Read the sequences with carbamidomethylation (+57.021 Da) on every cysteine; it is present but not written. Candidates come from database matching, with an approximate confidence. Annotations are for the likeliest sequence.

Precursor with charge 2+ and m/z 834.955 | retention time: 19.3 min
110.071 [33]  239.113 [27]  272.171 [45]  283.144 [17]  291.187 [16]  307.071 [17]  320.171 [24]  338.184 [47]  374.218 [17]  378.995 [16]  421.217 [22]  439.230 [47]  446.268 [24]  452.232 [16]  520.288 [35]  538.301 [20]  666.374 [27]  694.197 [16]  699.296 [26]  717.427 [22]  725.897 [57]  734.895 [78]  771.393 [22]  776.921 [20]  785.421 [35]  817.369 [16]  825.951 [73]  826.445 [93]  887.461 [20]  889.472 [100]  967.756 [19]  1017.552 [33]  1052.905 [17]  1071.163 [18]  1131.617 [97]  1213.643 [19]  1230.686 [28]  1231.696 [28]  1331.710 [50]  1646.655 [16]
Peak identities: 446.27 is y4+, 717.43 is y7+, 889.47 is y9+, 1017.55 is y10+, 1131.62 is y11+, 1230.69 is y12+, 1331.71 is y13+, 666.37 is y13++, 734.90 is y14++, 785.42 is y15++, 338.18 is b3+, 439.23 is b4+, 538.30 is b5+, 1213.64 is y12-NH3+, 725.90 is y14-H2O++, 776.92 is y15-NH3++, 320.17 is b3-H2O+, 421.22 is b4-H2O+, 520.29 is b5-H2O+, 825.95 is precursor-H2O++, 826.45 is precursor-NH3++, 239.11 is int(TH), 110.07 is immonium H, 1231.70 is y12+ M+1
Rank 1: VTHTVNKGDTAVLSAR
Probability correct: 0.99
Modifications: none
Formula: C70H121N23O24
Monoisotopic mass: 1667.8955 Da
Matched intensity: 77%
Backbone bonds with an ion: 9 of 15
Order taken from the database: G8-D9, T10-V12, L13-R16

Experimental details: Sample details: run type: standard. Fragmented by HCD. The peptides are synthetic standards.